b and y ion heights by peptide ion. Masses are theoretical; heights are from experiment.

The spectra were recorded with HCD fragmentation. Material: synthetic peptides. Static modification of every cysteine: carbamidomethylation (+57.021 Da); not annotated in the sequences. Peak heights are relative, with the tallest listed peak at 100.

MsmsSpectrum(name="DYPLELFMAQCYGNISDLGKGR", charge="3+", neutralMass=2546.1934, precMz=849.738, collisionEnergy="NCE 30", mz=[175.119, 232.140, 279.098, 376.150, 417.257, 530.341, 645.368, 670.325, 732.400, 734.354, 769.873, 835.393, 845.484, 908.927, 965.469, 1016.548, 1029.990, 1086.532, 1135.059, 1179.612, 1339.642, 1467.701], intensity=[36, 16, 13, 20, 34, 49, 16, 36, 100, 22, 52, 74, 18, 95, 57, 86, 74, 21, 49, 48, 35, 19], annotation=["y1", "y2", "b2", "b3", "y4", "y5", "y6", "y12²⁺", "y7", "y13²⁺", "y14²⁺", "y15²⁺", "y8", "y16²⁺", "y17²⁺", "y10", "y18²⁺", "y19²⁺", "y20²⁺", "y11", "y12", "y13"])

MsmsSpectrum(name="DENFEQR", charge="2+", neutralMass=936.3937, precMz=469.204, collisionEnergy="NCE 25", mz=[175.119, 245.077, 303.178, 347.169, 359.120, 432.220, 579.289, 693.331], intensity=[26, 56, 26, 5, 22, 51, 48, 100], annotation=["y1", "b2", "y2", "y5²⁺", "b3", "y3", "y4", "y5"])

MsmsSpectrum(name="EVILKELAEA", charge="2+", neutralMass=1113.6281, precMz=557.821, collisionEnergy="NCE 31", mz=[219.098, 229.118, 290.135, 342.202, 403.219, 413.258, 443.766, 448.776, 455.286, 513.297, 532.261, 660.356, 712.424, 773.440, 825.508, 886.524, 896.545, 1025.588], intensity=[21, 100, 11, 30, 4, 1, 3, 1, 8, 1, 7, 70, 17, 67, 13, 60, 16, 4], annotation=["y2", "b2", "y3", "b3", "y4", "b7²⁺", "y8²⁺", "b8²⁺", "b4", "b9²⁺", "y5", "y6", "b6", "y7", "b7", "y8", "b8", "b9"])

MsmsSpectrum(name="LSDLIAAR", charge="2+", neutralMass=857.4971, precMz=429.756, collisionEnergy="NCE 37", mz=[175.119, 201.123, 215.642, 246.156, 316.150, 317.193, 429.234, 430.277, 543.361, 658.388, 745.420], intensity=[76, 49, 1, 14, 61, 58, 9, 89, 100, 74, 86], annotation=["y1", "b2", "y4²⁺", "y2", "b3", "y3", "b4", "y4", "y5", "y6", "y7"])

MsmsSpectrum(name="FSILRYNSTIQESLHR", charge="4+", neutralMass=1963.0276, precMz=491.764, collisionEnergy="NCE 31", mz=[156.593, 175.119, 213.135, 235.108, 256.651, 312.178, 321.172, 385.201, 425.262, 441.743, 501.927, 512.294, 535.783, 539.622, 541.785, 577.316, 606.327, 617.377, 641.337, 752.387, 769.395, 770.394, 808.929, 882.479, 1082.563], intensity=[2, 28, 2, 37, 7, 22, 3, 17, 20, 19, 4, 69, 5, 19, 4, 40, 54, 6, 87, 34, 100, 38, 15, 19, 6], annotation=["y2²⁺", "y1", "y3²⁺", "b2", "y4²⁺", "y2", "y5²⁺", "y6²⁺", "y3", "y7²⁺", "y12³⁺", "y4", "y9²⁺", "y13³⁺", "b9²⁺", "y14³⁺", "y15³⁺", "b5", "y5", "y12²⁺", "y6", "b13²⁺", "y13²⁺", "y7", "b9"])

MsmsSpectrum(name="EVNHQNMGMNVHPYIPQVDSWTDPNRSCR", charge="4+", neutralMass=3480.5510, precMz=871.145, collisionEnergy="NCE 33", mz=[175.119, 229.118, 395.193, 422.182, 455.695, 480.220, 608.279, 639.786, 696.301, 722.322, 743.348, 746.833, 789.378, 853.362, 859.389, 910.384, 915.931, 997.463, 1041.424, 1045.989, 1114.519, 1155.467, 1254.535, 1278.564], intensity=[29, 9, 100, 5, 4, 9, 11, 33, 5, 9, 5, 7, 72, 9, 52, 11, 8, 9, 7, 47, 7, 14, 11, 6], annotation=["y1", "b2", "y6²⁺", "y3", "b8²⁺", "b4", "b5", "y10²⁺", "b12²⁺", "b6", "y18³⁺", "y12²⁺", "y6", "b7", "y14²⁺", "b8", "y15²⁺", "y16²⁺", "b9", "y17²⁺", "y18²⁺", "b10", "b11", "y10"])

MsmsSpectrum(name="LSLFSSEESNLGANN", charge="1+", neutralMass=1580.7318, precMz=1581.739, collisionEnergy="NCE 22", mz=[602.289, 689.321, 818.364, 893.425, 947.406, 980.457, 1034.438, 1094.500, 1121.471, 1207.584, 1264.606, 1335.643, 1381.623, 1449.686], intensity=[12, 20, 17, 20, 11, 10, 10, 36, 16, 100, 18, 33, 6, 29], annotation=["y6", "y7", "y8", "b8", "y9", "b9", "y10", "b10", "y11", "b11", "b12", "b13", "y13", "b14"])

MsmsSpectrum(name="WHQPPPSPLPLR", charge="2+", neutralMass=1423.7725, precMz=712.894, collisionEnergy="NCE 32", mz=[175.119, 324.146, 385.256, 390.242, 438.769, 452.204, 487.295, 498.340, 549.257, 595.393, 619.854, 682.425, 779.477, 876.530, 973.583, 1101.641], intensity=[2, 62, 2, 1, 8, 47, 7, 1, 1, 3, 1, 1, 4, 12, 100, 21], annotation=["y1", "b2", "y3", "y7²⁺", "y8²⁺", "b3", "y9²⁺", "y4", "b4", "y5", "y11²⁺", "y6", "y7", "y8", "y9", "y10"])

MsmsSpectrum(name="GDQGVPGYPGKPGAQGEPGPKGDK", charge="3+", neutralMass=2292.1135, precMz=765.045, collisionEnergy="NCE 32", mz=[147.113, 173.056, 301.114, 319.161, 358.136, 447.256, 457.204, 544.309, 554.257, 601.330, 619.312, 683.360, 698.383, 711.870, 760.397, 774.342, 827.426, 841.928, 846.902, 870.439, 884.447, 918.966, 968.500, 997.010, 1012.506, 1083.543, 1140.564, 1237.617, 1365.712, 1422.734, 1519.786], intensity=[1, 5, 10, 6, 37, 2, 17, 4, 1, 8, 6, 3, 31, 2, 50, 1, 1, 7, 3, 5, 5, 100, 2, 2, 1, 1, 8, 39, 1, 2, 6], annotation=["y1", "b2", "b3", "y3", "b4", "y4", "b5", "y5", "b6", "y6", "y13²⁺", "y14²⁺", "y7", "y15²⁺", "y16²⁺", "b8", "y8", "y17²⁺", "b18²⁺", "y18²⁺", "y9", "y19²⁺", "y20²⁺", "y21²⁺", "y10", "y11", "y12", "y13", "y14", "y15", "y16"])

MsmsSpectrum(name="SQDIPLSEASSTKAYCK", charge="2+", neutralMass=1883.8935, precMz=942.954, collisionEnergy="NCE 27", mz=[216.098, 307.143, 331.125, 444.209, 470.207, 541.244, 616.285, 669.339, 721.353, 770.387, 777.895, 835.409, 944.451, 1015.488, 1144.530, 1231.562, 1344.646, 1344.664, 1441.699, 1669.810], intensity=[16, 7, 81, 19, 3, 4, 3, 3, 60, 3, 16, 6, 8, 7, 9, 17, 4, 4, 100, 3], annotation=["b2", "y2", "b3", "b4", "y3", "y4", "y11²⁺", "y5", "y13²⁺", "y6", "y14²⁺", "y15²⁺", "y8", "y9", "y10", "y11", "y12", "b13", "y13", "y15"])